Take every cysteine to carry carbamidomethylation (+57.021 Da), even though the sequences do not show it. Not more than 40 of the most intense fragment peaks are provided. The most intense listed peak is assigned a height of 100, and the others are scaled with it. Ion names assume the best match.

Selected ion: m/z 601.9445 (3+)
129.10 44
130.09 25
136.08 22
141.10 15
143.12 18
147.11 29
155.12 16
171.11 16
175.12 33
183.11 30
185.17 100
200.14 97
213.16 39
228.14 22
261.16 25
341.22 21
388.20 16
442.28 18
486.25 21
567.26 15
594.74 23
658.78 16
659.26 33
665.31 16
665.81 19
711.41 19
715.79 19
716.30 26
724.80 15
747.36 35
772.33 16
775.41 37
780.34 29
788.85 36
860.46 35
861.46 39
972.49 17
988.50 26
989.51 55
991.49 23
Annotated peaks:
200.14 → a2
129.10 → y1-H2O
788.85 → y13^2+
659.26 → b11^2+
147.11 → y1
780.34 → y13-NH3^2+
716.30 → b12^2+ iso1
130.09 → y1-NH3
261.16 → y2
594.74 → b10^2+
228.14 → b2
341.22 → int(LIN)
665.81 → y11-NH3^2+
715.79 → b12^2+
772.33 → b13^2+
665.31 → y11-H2O^2+
Possible peptides:
1) NLNDEIAHQDELINK, carrying a calcium ion in place of two protons (+37.947 Da) at an undetermined site | uncertain, 40%
Measured neutral mass: 1802.812 Da

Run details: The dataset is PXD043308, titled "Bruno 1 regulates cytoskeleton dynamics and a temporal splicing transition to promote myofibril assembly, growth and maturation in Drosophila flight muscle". The sample under study is from Drosophila melanogaster. Recorded for this sample: material: flight muscle. The enzyme used for digestion was trypsin. These are HCD spectra acquired on Q Exactive HF.